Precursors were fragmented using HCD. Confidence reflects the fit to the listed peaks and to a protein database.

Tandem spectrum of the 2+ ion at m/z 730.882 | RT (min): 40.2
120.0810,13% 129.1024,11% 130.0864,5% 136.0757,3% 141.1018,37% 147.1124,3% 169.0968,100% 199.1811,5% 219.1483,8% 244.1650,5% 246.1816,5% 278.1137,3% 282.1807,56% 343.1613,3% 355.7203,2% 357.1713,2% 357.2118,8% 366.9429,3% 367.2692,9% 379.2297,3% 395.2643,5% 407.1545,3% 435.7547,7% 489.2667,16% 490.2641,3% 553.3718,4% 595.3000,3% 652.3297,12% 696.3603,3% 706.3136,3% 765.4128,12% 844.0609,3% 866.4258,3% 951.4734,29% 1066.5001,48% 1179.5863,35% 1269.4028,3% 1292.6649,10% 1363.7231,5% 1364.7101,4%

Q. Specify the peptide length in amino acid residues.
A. It has 13 residues.

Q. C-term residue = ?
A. K (lysine).

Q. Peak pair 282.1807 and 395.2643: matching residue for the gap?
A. The residue mass of leucine or isoleucine (L/I) is 113.0841, which matches the gap of 113.0836.

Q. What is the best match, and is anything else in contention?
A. PAIIDGELYNEVK (99%)

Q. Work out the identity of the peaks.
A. {"129.1024": "y1-H2O", "130.0864": "y1-NH3", "136.0757": "imm. Y", "141.1018": "a2", "147.1124": "y1", "169.0968": "b2", "246.1816": "y2", "278.1137": "internal-YN", "282.1807": "b3", "343.1613": "internal-NEV", "357.2118": "y3-H2O", "367.2692": "a4", "395.2643": "b4", "407.1545": "internal-YNE", "489.2667": "y4", "652.3297": "y5", "696.3603": "b7", "765.4128": "y6", "951.4734": "y8", "1066.5001": "y9", "1179.5863": "y10", "1292.6649": "y11", "1363.7231": "y12"}